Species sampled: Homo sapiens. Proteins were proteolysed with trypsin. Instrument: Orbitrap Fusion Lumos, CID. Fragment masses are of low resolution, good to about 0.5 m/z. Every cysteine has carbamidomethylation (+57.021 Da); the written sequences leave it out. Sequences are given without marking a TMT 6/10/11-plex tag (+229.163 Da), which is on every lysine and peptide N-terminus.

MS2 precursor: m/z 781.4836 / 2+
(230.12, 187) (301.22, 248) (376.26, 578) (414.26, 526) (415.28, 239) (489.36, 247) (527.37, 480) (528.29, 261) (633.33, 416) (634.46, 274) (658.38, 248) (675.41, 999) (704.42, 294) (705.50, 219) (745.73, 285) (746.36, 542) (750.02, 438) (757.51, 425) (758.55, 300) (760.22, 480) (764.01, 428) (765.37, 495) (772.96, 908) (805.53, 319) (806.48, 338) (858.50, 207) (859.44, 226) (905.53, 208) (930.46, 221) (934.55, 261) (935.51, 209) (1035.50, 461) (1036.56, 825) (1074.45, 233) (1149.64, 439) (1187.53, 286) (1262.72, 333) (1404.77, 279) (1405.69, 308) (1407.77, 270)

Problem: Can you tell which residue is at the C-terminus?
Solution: Lysine, K.

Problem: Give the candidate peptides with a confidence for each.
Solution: ALITETAGSLK
Match confidence: 0.99
Close rivals: none

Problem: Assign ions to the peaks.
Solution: b1 at 301.22; y1 at 376.26; b2 at 414.26; y2 at 489.36; b3 at 527.37; y4 at 633.33; y5 at 704.42; b5 at 757.51; y6 at 805.53; b6 at 858.50; y7 at 934.55; y8 at 1035.50